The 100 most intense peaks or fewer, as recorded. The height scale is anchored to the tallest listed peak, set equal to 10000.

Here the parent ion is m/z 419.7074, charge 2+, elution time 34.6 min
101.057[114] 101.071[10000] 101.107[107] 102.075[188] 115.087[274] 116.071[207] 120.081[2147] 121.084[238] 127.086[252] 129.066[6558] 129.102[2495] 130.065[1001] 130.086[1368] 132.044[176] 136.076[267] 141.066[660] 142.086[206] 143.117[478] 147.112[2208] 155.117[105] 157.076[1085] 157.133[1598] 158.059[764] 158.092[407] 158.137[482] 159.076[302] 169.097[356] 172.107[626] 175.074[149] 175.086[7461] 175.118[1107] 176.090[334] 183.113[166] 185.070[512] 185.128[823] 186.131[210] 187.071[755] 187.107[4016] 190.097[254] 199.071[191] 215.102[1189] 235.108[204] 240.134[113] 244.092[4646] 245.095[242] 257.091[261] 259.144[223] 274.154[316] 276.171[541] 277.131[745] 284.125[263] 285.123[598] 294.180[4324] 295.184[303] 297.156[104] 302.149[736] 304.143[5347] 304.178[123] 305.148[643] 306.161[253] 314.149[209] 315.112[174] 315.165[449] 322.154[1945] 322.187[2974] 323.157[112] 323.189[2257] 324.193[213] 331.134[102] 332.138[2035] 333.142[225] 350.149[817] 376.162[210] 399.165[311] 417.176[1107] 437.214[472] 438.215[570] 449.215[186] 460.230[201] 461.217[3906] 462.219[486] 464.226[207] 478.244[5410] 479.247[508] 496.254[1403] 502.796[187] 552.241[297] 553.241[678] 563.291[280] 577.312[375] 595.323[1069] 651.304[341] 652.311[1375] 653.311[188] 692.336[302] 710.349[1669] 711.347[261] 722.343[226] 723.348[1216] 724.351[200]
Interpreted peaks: {"147.112": "y1+", "294.180": "y2+", "496.254": "y3+", "595.323": "y4+", "710.349": "y5+", "129.066": "b2+", "244.092": "b3+", "129.102": "y1-H2O+", "130.086": "y1-NH3+", "276.171": "y2-H2O+", "478.244": "y3-H2O+", "577.312": "y4-H2O+", "692.336": "y5-H2O+", "101.071": "a2+", "417.176": "int(DVW[+15.9949])", "449.215": "int(VW[+15.9949]F)", "101.107": "imm K", "120.081": "imm F", "102.075": "a2+ M+1", "121.084": "imm F M+1", "245.095": "b3+ M+1", "295.184": "y2+ M+1", "479.247": "y3-H2O+ M+1", "711.347": "y5+ M+1"}
Best match: GADVW[+15.9949]FK
Match confidence: 0.90
Modified residues: oxidation on W5
Formula: C40H55N9O11
Calculated mass: 837.4021 Da
Share of listed intensity explained: 45%
Bonds covered: 5 of 6
Order taken from the database: G1-A2

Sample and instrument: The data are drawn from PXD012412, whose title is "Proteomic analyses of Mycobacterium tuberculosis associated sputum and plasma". Species in the dataset: Mycobacterium tuberculosis and Homo sapiens. Conditions of this sample: extract: FASP tryptic digest. Proteolytic enzyme: trypsin. Mass spectrometer Q Exactive, fragmentation HCD.